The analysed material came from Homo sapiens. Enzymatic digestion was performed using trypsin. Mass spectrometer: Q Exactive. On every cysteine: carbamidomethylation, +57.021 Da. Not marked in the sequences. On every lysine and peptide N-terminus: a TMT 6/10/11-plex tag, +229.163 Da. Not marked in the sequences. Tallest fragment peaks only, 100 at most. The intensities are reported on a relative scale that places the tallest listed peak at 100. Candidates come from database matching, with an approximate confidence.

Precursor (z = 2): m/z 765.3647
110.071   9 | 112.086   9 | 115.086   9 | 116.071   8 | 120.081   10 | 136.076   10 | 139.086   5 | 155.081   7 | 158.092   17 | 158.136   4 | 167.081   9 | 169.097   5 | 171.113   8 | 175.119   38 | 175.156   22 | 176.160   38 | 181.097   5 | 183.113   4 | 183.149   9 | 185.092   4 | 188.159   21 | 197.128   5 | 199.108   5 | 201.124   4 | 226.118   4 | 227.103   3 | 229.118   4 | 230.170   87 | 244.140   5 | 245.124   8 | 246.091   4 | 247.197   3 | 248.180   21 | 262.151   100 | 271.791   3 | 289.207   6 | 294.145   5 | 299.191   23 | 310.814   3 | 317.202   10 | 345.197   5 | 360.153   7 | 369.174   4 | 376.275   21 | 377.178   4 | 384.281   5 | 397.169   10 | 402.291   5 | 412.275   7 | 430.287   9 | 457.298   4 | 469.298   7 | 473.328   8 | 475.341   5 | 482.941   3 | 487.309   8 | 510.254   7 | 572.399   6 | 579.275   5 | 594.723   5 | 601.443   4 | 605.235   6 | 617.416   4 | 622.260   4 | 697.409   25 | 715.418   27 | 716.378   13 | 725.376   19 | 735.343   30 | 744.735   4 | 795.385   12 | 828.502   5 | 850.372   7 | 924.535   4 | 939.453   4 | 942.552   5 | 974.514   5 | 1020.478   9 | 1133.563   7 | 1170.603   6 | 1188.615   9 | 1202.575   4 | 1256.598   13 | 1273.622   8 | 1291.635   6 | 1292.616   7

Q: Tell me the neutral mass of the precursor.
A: Take the m/z, subtract 1.00728, multiply what remains by 2, and you get 1528.715 Da.

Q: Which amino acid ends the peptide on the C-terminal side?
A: The residue is arginine (R).

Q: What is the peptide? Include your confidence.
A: S[Phospho]LGLDINMDSR - confident, 99%

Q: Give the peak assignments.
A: 175.119 = y1, 262.151 = y2, 377.178 = y3, 622.260 = y5, 735.343 = y6, 850.372 = y7, 1020.478 = y9, 1133.563 = y10, 397.169 = b1, 510.254 = b2, 795.385 = b5, 158.092 = y1-NH3, 244.140 = y2-H2O, 245.124 = y2-NH3, 360.153 = y3-NH3, 605.235 = y5-NH3, 412.275 = b2-H3PO4, 469.298 = b3-H3PO4, 697.409 = b5-H3PO4, 924.535 = b7-H3PO4, 1170.603 = b9-H3PO4, 369.174 = a1, 716.378 = prec-H3PO4++, 112.086 = Imm-R-NH3, 230.170 = tag ion

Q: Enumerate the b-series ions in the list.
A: b1, b2 and b5.

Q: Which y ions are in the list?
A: y1, y2, y3, y5, y6, y7, y9 and y10.